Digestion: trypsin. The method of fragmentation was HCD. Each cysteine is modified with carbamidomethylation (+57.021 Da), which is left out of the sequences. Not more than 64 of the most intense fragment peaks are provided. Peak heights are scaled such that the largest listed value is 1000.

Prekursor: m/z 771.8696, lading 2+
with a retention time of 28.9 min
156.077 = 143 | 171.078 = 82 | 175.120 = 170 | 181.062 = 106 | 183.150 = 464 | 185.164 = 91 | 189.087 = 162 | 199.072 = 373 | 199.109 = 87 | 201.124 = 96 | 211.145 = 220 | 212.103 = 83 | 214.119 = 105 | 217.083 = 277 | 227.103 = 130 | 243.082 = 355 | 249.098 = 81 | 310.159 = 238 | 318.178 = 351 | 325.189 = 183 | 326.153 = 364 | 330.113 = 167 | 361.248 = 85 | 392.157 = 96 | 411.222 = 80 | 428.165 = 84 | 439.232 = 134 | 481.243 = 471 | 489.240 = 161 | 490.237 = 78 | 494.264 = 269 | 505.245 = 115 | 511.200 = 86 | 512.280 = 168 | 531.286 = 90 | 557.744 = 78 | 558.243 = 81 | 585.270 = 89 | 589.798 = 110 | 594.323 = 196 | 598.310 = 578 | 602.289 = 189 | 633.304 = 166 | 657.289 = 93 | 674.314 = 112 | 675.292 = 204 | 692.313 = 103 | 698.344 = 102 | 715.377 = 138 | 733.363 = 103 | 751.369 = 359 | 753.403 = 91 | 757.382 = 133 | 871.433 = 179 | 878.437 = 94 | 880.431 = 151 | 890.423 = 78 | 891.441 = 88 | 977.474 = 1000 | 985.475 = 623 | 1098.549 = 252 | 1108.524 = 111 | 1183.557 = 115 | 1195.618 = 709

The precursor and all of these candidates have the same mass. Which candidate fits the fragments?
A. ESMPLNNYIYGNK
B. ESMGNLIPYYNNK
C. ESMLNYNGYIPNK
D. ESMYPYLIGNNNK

It is A, ESMPLNNYIYGNK.

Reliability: secure, 99%
Peaks accounted for: 318.178 [y3] | 481.243 [y4] | 594.323 [y5] | 757.382 [y6] | 871.433 [y7] | 985.475 [y8] | 1098.549 [y9] | 1195.618 [y10] | 598.310 [y10++] | 217.083 [b2] | 589.798 [y10-NH3++] | 698.344 [y12-H2O++] | 199.072 [b2-H2O] | 330.113 [b3-H2O] | 189.087 [a2] | 325.189 [internal PLN] | 392.157 [internal NNY] | 439.232 [internal PLNN] | 505.245 [internal LNNY] | 715.377 [internal PLNNYI]